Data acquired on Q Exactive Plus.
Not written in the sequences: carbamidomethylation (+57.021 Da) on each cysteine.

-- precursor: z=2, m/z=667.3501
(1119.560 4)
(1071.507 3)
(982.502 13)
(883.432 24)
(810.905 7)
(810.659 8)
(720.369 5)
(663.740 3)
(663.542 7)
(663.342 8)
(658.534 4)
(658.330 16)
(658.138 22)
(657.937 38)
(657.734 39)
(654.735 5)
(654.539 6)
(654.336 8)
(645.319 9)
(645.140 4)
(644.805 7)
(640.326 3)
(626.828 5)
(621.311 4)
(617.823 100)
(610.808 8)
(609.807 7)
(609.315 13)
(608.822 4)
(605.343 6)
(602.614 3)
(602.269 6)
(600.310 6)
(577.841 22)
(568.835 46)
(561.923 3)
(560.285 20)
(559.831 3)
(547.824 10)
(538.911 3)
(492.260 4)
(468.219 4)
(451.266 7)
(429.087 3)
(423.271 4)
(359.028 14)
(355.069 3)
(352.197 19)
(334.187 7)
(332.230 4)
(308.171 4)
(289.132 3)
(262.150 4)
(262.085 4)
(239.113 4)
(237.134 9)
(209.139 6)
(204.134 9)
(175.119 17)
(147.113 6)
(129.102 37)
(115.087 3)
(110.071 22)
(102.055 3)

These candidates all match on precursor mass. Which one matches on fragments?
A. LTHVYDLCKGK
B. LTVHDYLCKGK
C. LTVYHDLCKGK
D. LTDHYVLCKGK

(A)

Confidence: 0.99
Marked peaks:
m/z 110.071: imm(H)
m/z 129.102: y1-H2O
m/z 147.113: y1
m/z 204.134: y2
m/z 332.230: y3
m/z 334.187: b3-H2O
m/z 352.197: b3
m/z 423.271: a4
m/z 451.266: b4
m/z 492.260: y4
m/z 560.285: y9++
m/z 605.343: y5
m/z 610.808: y10++
m/z 720.369: y6
m/z 883.432: y7
m/z 982.502: y8
m/z 1119.560: y9